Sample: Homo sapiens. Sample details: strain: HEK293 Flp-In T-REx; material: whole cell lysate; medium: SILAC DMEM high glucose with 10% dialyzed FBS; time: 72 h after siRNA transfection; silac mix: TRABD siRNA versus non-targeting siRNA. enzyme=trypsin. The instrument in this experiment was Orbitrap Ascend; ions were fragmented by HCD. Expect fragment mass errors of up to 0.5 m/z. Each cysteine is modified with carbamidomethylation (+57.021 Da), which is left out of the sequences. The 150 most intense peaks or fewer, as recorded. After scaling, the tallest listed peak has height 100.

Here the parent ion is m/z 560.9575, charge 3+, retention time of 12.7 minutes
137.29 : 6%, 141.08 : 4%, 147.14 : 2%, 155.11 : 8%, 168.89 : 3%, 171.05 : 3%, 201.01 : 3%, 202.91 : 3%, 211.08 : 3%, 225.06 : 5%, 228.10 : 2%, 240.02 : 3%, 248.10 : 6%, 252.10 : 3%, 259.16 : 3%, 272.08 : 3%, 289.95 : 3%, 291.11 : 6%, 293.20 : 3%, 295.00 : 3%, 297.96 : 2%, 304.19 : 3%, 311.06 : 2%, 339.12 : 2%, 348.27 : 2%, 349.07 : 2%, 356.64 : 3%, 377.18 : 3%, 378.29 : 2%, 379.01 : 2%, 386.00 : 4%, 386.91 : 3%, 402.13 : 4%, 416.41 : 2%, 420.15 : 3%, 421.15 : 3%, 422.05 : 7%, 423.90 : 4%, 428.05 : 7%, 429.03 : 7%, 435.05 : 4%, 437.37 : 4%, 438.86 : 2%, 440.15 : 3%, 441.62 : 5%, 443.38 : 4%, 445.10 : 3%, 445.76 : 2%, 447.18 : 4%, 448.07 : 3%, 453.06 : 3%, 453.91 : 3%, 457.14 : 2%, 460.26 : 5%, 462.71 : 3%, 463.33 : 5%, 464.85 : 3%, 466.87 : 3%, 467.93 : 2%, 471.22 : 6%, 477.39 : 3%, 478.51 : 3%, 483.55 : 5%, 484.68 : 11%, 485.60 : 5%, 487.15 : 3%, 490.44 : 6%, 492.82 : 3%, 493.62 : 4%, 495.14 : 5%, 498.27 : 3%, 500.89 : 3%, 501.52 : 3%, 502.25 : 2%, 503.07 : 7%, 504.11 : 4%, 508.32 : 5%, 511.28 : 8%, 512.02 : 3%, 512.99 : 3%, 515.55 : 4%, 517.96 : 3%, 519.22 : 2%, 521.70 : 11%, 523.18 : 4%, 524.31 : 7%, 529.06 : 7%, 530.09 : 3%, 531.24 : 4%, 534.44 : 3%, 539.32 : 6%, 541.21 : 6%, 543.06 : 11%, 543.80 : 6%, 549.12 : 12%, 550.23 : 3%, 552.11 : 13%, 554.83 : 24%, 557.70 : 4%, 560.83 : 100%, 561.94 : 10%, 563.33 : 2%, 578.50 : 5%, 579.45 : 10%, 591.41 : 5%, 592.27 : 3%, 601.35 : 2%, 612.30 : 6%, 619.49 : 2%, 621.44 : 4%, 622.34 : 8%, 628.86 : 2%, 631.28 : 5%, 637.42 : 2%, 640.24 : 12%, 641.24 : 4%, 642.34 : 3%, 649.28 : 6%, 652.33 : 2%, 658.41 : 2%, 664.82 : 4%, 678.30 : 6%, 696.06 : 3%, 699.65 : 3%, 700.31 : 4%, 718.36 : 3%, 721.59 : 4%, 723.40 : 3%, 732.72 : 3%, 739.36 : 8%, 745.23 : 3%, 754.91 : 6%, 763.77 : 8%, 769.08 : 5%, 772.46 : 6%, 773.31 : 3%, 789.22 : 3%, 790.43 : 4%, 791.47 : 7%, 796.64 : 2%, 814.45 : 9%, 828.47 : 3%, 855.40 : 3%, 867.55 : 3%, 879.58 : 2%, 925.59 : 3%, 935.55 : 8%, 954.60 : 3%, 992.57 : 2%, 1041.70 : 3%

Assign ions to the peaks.
640.24 b7, 549.12 y4, 521.70 y8++, 814.45 y6, 511.28 b6, 763.77 b14++, 739.36 b8, 155.11 y1, 772.46 y14++, 678.30 y5, 225.06 b2, 631.28 b12++, 621.44 y10++, 664.82 y11++, 641.24 b7 iso1, 550.23 y4 iso1, 440.15 b5, 502.25 b10++

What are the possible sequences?
HSGASAEVQK(+8)EEEK(+8)K(+8)
Certainty: 99%
Alternative assignments: -

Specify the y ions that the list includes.
y1, y4, y5, y6, y8, y10, y11 and y14.